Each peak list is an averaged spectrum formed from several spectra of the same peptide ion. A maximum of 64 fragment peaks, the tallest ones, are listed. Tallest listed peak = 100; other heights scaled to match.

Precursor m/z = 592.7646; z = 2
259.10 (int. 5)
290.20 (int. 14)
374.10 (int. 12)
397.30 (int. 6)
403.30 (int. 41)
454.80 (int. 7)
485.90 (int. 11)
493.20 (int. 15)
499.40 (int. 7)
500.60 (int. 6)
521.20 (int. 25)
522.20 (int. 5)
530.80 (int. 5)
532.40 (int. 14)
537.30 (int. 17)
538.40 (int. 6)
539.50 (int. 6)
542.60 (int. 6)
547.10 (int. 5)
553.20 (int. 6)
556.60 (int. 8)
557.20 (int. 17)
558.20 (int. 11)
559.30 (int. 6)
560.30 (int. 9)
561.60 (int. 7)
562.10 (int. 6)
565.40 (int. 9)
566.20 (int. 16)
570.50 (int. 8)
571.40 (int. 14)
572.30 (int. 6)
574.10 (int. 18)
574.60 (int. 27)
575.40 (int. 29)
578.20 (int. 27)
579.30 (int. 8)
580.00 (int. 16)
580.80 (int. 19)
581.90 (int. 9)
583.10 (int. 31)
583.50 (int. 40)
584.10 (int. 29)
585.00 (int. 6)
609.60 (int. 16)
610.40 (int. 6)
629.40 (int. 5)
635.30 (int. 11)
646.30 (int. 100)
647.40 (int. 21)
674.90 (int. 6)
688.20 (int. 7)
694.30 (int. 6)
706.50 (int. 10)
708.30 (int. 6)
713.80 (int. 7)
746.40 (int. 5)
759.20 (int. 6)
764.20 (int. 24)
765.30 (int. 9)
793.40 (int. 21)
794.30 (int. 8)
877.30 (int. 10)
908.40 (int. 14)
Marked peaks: 290.20 y2 +DR, 403.30 y3 +L, 532.40 y4 +E, 646.30 y6 +GG, 793.40 y7 +F, 397.30 y7^2+, 908.40 y8 +D, 454.80 y8^2+, 629.40 y6-NH3, 259.10 b2-H2O, 374.10 b3-H2O, 521.20 b4-H2O, 578.20 b5-H2O, 635.30 b6-H2O, 583.50 parent-H2O^2+, 579.30 b5-H2O isotope, 647.40 y6 isotope, 794.30 y7 isotope
Putative peptide: EFDFGGELDR [almost certain, 99%]
Modifications: none
Chemical formula: C52H73N13O19
Calculated mass: 1183.5146 Da
Matched intensity: 43%
Order not shown by the fragments: E1-F2, D9-R10

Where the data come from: Taxonomy: Schizosaccharomyces pombe. The technique used to fragment the peptides was CID. Fragment tolerance: 0.5 m/z.